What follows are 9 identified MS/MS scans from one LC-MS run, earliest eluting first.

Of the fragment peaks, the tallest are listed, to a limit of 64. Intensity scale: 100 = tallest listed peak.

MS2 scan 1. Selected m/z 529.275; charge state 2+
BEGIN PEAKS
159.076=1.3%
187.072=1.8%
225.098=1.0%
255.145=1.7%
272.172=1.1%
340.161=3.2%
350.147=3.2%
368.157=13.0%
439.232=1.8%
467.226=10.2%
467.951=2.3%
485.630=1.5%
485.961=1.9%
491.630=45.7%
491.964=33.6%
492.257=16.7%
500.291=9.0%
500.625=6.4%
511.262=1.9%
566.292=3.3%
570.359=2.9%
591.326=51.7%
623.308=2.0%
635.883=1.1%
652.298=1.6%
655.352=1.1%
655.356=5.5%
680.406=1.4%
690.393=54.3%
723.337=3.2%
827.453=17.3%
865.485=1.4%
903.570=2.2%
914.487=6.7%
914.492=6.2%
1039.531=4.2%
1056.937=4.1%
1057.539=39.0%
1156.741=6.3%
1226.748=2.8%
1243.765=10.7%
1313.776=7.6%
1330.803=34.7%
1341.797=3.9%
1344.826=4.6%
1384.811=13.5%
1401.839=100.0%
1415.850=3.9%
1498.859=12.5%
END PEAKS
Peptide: (ac)-TSHVVGYPR
Conf.: confident
Next best: none
Interpreted peaks:
BEGIN PEAKS
159.076=1.3% = none
187.072=1.8% = none
225.098=1.0% = none
255.145=1.7% = y2-NH3
272.172=1.1% = y2
340.161=3.2% = a3
350.147=3.2% = b3-H2O
368.157=13.0% = b3
439.232=1.8% = a4
467.226=10.2% = b4
467.951=2.3% = none
485.630=1.5% = none
485.961=1.9% = none
491.630=45.7% = none
491.964=33.6% = none
492.257=16.7% = y4
500.291=9.0% = none
500.625=6.4% = none
511.262=1.9% = none
566.292=3.3% = b5
570.359=2.9% = none
591.326=51.7% = y5
623.308=2.0% = none
635.883=1.1% = none
652.298=1.6% = none
655.352=1.1% = none
655.356=5.5% = none
680.406=1.4% = none
690.393=54.3% = y6
723.337=3.2% = none
827.453=17.3% = y7
865.485=1.4% = none
903.570=2.2% = none
914.487=6.7% = y8
914.492=6.2% = none
1039.531=4.2% = none
1056.937=4.1% = none
1057.539=39.0% = precursor
1156.741=6.3% = none
1226.748=2.8% = none
1243.765=10.7% = none
1313.776=7.6% = none
1330.803=34.7% = none
1341.797=3.9% = none
1344.826=4.6% = none
1384.811=13.5% = none
1401.839=100.0% = none
1415.850=3.9% = none
1498.859=12.5% = none
END PEAKS

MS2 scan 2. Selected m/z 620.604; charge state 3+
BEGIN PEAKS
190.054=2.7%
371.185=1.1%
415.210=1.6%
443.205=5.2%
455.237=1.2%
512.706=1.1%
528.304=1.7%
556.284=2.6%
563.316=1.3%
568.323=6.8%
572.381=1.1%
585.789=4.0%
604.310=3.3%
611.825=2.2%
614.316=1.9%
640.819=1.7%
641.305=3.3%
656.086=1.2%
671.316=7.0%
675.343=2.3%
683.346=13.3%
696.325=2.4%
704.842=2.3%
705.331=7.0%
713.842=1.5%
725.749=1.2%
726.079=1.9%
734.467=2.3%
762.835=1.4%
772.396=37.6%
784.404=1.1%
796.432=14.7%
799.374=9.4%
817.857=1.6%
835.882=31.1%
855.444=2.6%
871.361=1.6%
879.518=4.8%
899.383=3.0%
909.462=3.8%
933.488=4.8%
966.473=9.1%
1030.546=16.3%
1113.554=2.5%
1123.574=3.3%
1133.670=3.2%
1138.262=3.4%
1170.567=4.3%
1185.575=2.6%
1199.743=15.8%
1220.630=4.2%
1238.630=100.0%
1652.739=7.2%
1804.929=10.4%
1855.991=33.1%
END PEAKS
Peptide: (ac)-M(ox)EDQQGFGHPATAAEGR
Conf.: confident
Next best: none
Interpreted peaks:
BEGIN PEAKS
190.054=2.7% = b1
371.185=1.1% = none
415.210=1.6% = none
443.205=5.2% = none
455.237=1.2% = y9++
512.706=1.1% = none
528.304=1.7% = none
556.284=2.6% = none
563.316=1.3% = none
568.323=6.8% = none
572.381=1.1% = none
585.789=4.0% = y12++
604.310=3.3% = y6
611.825=2.2% = none
614.316=1.9% = none
640.819=1.7% = y13-H2O++
641.305=3.3% = y13-NH3++
656.086=1.2% = none
671.316=7.0% = none
675.343=2.3% = y7
683.346=13.3% = none
696.325=2.4% = none
704.842=2.3% = y14-H2O++
705.331=7.0% = y14-NH3++
713.842=1.5% = y14++
725.749=1.2% = none
726.079=1.9% = none
734.467=2.3% = none
762.835=1.4% = y15-NH3++
772.396=37.6% = y8
784.404=1.1% = none
796.432=14.7% = none
799.374=9.4% = none
817.857=1.6% = none
835.882=31.1% = y16++
855.444=2.6% = none
871.361=1.6% = none
879.518=4.8% = none
899.383=3.0% = none
909.462=3.8% = y9
933.488=4.8% = none
966.473=9.1% = y10
1030.546=16.3% = none
1113.554=2.5% = y11
1123.574=3.3% = none
1133.670=3.2% = none
1138.262=3.4% = none
1170.567=4.3% = y12
1185.575=2.6% = none
1199.743=15.8% = none
1220.630=4.2% = none
1238.630=100.0% = none
1652.739=7.2% = y16-H2O
1804.929=10.4% = none
1855.991=33.1% = none
END PEAKS

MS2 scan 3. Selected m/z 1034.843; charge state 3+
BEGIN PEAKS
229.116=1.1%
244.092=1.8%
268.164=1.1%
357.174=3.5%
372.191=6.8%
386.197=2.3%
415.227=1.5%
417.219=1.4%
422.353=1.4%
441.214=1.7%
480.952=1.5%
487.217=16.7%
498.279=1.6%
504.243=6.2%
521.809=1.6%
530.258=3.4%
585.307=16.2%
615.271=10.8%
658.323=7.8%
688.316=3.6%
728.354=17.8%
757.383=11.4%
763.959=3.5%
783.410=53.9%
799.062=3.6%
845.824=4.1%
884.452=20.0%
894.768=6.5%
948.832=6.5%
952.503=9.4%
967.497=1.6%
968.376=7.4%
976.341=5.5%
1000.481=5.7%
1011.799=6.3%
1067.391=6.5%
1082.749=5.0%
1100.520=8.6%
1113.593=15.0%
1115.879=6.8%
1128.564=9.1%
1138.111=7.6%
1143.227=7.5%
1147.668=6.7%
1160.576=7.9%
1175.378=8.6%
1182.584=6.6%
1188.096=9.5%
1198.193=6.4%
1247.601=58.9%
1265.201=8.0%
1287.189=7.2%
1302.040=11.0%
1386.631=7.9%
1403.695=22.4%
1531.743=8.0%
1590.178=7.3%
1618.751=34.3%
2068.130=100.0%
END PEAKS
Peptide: (pyro)-QFLDQIPAVFDQVSQGVSEFTPTPAQNR
Conf.: probable
Next best: none
Interpreted peaks:
BEGIN PEAKS
229.116=1.1% = int(LD)
244.092=1.8% = int(DQ)
268.164=1.1% = int(PAV)
357.174=3.5% = int(LDQ)
372.191=6.8% = b3
386.197=2.3% = none
415.227=1.5% = none
417.219=1.4% = y3
422.353=1.4% = none
441.214=1.7% = none
480.952=1.5% = none
487.217=16.7% = b4
498.279=1.6% = none
504.243=6.2% = int(FLDQ)
521.809=1.6% = none
530.258=3.4% = int(PAVFD)
585.307=16.2% = y5
615.271=10.8% = b5
658.323=7.8% = none
688.316=3.6% = none
728.354=17.8% = b6
757.383=11.4% = y14-H2O++
763.959=3.5% = none
783.410=53.9% = y7
799.062=3.6% = none
845.824=4.1% = none
884.452=20.0% = y8
894.768=6.5% = none
948.832=6.5% = none
952.503=9.4% = none
967.497=1.6% = none
968.376=7.4% = none
976.341=5.5% = none
1000.481=5.7% = none
1011.799=6.3% = none
1067.391=6.5% = none
1082.749=5.0% = none
1100.520=8.6% = none
1113.593=15.0% = none
1115.879=6.8% = none
1128.564=9.1% = none
1138.111=7.6% = none
1143.227=7.5% = none
1147.668=6.7% = none
1160.576=7.9% = y10
1175.378=8.6% = none
1182.584=6.6% = none
1188.096=9.5% = y22++
1198.193=6.4% = none
1247.601=58.9% = y11
1265.201=8.0% = none
1287.189=7.2% = none
1302.040=11.0% = none
1386.631=7.9% = none
1403.695=22.4% = y13
1531.743=8.0% = y14
1590.178=7.3% = none
1618.751=34.3% = y15
2068.130=100.0% = none
END PEAKS

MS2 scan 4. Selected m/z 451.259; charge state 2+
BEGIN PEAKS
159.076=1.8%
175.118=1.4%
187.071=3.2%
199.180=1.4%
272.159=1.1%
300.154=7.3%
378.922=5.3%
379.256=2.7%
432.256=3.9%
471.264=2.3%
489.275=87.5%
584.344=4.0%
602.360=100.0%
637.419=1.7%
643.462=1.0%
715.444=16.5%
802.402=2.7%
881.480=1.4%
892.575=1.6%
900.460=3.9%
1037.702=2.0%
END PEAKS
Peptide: DAILGSLGR
Conf.: confident
Next best: none
Interpreted peaks:
BEGIN PEAKS
159.076=1.8% = a2
175.118=1.4% = y1
187.071=3.2% = b2
199.180=1.4% = none
272.159=1.1% = a3
300.154=7.3% = b3
378.922=5.3% = none
379.256=2.7% = none
432.256=3.9% = y4
471.264=2.3% = y5-H2O
489.275=87.5% = y5
584.344=4.0% = y6-H2O
602.360=100.0% = y6
637.419=1.7% = none
643.462=1.0% = none
715.444=16.5% = y7
802.402=2.7% = none
881.480=1.4% = none
892.575=1.6% = none
900.460=3.9% = none
1037.702=2.0% = none
END PEAKS

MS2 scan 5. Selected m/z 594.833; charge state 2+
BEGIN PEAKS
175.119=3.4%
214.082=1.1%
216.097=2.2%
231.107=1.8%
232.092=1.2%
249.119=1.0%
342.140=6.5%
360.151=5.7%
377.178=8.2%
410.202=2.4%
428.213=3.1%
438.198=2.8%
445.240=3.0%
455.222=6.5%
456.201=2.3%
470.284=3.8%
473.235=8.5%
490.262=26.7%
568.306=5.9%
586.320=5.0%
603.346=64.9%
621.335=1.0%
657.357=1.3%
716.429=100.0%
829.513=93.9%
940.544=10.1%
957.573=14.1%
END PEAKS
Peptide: SGSQLLILSDR
Conf.: confident
Next best: none
Interpreted peaks:
BEGIN PEAKS
175.119=3.4% = y1
214.082=1.1% = b3-H2O
216.097=2.2% = int(SQ)
231.107=1.8% = none
232.092=1.2% = b3
249.119=1.0% = none
342.140=6.5% = b4-H2O
360.151=5.7% = b4
377.178=8.2% = y3
410.202=2.4% = none
428.213=3.1% = none
438.198=2.8% = none
445.240=3.0% = a5
455.222=6.5% = b5-H2O
456.201=2.3% = none
470.284=3.8% = y8-H2O++
473.235=8.5% = b5
490.262=26.7% = y4
568.306=5.9% = b6-H2O
586.320=5.0% = b6
603.346=64.9% = y5
621.335=1.0% = none
657.357=1.3% = none
716.429=100.0% = y6
829.513=93.9% = y7
940.544=10.1% = y8-NH3
957.573=14.1% = y8
END PEAKS

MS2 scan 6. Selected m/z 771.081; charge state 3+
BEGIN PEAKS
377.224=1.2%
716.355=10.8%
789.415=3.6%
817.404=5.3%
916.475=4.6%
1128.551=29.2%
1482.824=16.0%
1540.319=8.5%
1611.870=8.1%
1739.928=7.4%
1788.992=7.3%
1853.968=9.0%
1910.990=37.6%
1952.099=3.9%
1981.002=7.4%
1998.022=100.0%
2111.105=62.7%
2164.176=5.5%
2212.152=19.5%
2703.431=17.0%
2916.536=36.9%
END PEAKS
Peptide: VTLSGNQEPVRVEITEAALER
Conf.: probable
Next best: none
Interpreted peaks:
BEGIN PEAKS
377.224=1.2% = none
716.355=10.8% = none
789.415=3.6% = y7
817.404=5.3% = none
916.475=4.6% = none
1128.551=29.2% = none
1482.824=16.0% = y13
1540.319=8.5% = none
1611.870=8.1% = y14
1739.928=7.4% = y15
1788.992=7.3% = none
1853.968=9.0% = y16
1910.990=37.6% = y17
1952.099=3.9% = none
1981.002=7.4% = y18-NH3
1998.022=100.0% = y18
2111.105=62.7% = y19
2164.176=5.5% = none
2212.152=19.5% = y20
2703.431=17.0% = none
2916.536=36.9% = none
END PEAKS

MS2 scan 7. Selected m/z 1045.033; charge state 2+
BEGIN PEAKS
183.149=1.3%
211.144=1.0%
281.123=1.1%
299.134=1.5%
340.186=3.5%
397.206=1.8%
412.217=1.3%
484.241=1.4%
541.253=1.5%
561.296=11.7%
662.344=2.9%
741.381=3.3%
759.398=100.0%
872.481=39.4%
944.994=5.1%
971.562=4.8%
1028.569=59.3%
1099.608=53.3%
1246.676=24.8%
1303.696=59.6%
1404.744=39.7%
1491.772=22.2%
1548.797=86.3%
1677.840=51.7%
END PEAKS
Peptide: NSPIEGSTGFAGVIPTPTTSR
Conf.: confident
Next best: none
Interpreted peaks:
BEGIN PEAKS
183.149=1.3% = int(PI-CO)
211.144=1.0% = int(PI)
281.123=1.1% = b3-H2O
299.134=1.5% = b3
340.186=3.5% = int(PIE)
397.206=1.8% = int(PIEG)
412.217=1.3% = b4
484.241=1.4% = int(PIEGS)
541.253=1.5% = none
561.296=11.7% = y5
662.344=2.9% = y6
741.381=3.3% = y7-H2O
759.398=100.0% = y7
872.481=39.4% = y8
944.994=5.1% = none
971.562=4.8% = none
1028.569=59.3% = y10
1099.608=53.3% = y11
1246.676=24.8% = y12
1303.696=59.6% = y13
1404.744=39.7% = y14
1491.772=22.2% = y15
1548.797=86.3% = y16
1677.840=51.7% = y17
END PEAKS

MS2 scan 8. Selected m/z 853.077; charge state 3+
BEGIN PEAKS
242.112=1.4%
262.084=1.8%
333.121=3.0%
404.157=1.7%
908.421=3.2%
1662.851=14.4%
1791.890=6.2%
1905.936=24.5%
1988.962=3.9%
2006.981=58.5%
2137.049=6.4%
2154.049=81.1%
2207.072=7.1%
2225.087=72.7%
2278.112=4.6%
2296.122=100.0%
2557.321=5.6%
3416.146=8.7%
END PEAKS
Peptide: TC(cam)AAFTNEGSILIRDLSSC(cam)QTGR
Conf.: probable
Next best: none
Interpreted peaks:
BEGIN PEAKS
242.112=1.4% = none
262.084=1.8% = b2
333.121=3.0% = b3
404.157=1.7% = b4
908.421=3.2% = y8
1662.851=14.4% = y15
1791.890=6.2% = y16
1905.936=24.5% = y17
1988.962=3.9% = y18-H2O
2006.981=58.5% = y18
2137.049=6.4% = none
2154.049=81.1% = y19
2207.072=7.1% = y20-H2O
2225.087=72.7% = y20
2278.112=4.6% = y21-H2O
2296.122=100.0% = y21
2557.321=5.6% = none
3416.146=8.7% = none
END PEAKS

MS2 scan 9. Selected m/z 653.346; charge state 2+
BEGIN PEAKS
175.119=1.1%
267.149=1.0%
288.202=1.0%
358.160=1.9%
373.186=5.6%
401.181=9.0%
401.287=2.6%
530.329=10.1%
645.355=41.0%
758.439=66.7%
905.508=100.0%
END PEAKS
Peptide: (pyro)-QAAFFLDELLR
Conf.: confident
Next best: none
Interpreted peaks:
BEGIN PEAKS
175.119=1.1% = y1
267.149=1.0% = none
288.202=1.0% = y2
358.160=1.9% = int(LDE)
373.186=5.6% = a4
401.181=9.0% = b4
401.287=2.6% = y3
530.329=10.1% = y4
645.355=41.0% = y5
758.439=66.7% = y6
905.508=100.0% = y7
END PEAKS

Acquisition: The specimen is from Physcomitrium patens. The protein sample was treated with trypsin for digestion. Analysis was carried out on LTQ Orbitrap Velos.